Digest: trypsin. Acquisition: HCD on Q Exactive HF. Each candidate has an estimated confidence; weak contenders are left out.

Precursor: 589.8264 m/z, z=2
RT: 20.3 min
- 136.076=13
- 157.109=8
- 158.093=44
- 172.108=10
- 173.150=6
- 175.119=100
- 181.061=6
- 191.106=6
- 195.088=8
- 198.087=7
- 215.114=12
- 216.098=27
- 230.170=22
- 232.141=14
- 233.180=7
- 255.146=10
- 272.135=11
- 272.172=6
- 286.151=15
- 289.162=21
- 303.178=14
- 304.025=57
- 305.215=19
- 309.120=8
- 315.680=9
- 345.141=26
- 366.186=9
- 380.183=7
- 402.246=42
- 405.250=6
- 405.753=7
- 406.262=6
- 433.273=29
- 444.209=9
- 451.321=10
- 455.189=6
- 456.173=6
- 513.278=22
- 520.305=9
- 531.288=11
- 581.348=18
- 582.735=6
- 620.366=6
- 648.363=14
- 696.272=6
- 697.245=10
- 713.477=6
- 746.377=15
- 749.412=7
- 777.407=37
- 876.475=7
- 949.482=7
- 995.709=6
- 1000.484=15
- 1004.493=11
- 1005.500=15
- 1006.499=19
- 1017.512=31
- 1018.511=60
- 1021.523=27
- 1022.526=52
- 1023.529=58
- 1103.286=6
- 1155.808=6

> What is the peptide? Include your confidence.
[TMTpro]-QSQEVAGR (prob. 99%)

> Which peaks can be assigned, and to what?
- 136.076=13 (unknown)
- 157.109=8 (y1-H2O)
- 158.093=44 (y1-NH3)
- 172.108=10 (unknown)
- 173.150=6 (unknown)
- 175.119=100 (y1)
- 181.061=6 (unknown)
- 191.106=6 (unknown)
- 195.088=8 (unknown)
- 198.087=7 (unknown)
- 215.114=12 (y2-NH3)
- 216.098=27 (unknown)
- 230.170=22 (unknown)
- 232.141=14 (y2)
- 233.180=7 (unknown)
- 255.146=10 (unknown)
- 272.135=11 (unknown)
- 272.172=6 (unknown)
- 286.151=15 (y3-NH3)
- 289.162=21 (unknown)
- 303.178=14 (y3)
- 304.025=57 (unknown)
- 305.215=19 (tag ion)
- 309.120=8 (unknown)
- 315.680=9 (unknown)
- 345.141=26 (internal SQE)
- 366.186=9 (unknown)
- 380.183=7 (unknown)
- 402.246=42 (y4)
- 405.250=6 (unknown)
- 405.753=7 (unknown)
- 406.262=6 (unknown)
- 433.273=29 (b1)
- 444.209=9 (internal SQEV)
- 451.321=10 (unknown)
- 455.189=6 (unknown)
- 456.173=6 (unknown)
- 513.278=22 (y5-H2O)
- 520.305=9 (b2)
- 531.288=11 (y5)
- 581.348=18 (unknown)
- 582.735=6 (unknown)
- 620.366=6 (a3)
- 648.363=14 (b3)
- 696.272=6 (unknown)
- 697.245=10 (unknown)
- 713.477=6 (unknown)
- 746.377=15 (y7)
- 749.412=7 (a4)
- 777.407=37 (b4)
- 876.475=7 (b5)
- 949.482=7 (unknown)
- 995.709=6 (unknown)
- 1000.484=15 (unknown)
- 1004.493=11 (unknown)
- 1005.500=15 (unknown)
- 1006.499=19 (unknown)
- 1017.512=31 (unknown)
- 1018.511=60 (unknown)
- 1021.523=27 (unknown)
- 1022.526=52 (unknown)
- 1023.529=58 (unknown)
- 1103.286=6 (unknown)
- 1155.808=6 (unknown)

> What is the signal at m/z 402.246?
For m/z 402.246, the assignment is y4: the last 4 residues (VAGR), charge 1+.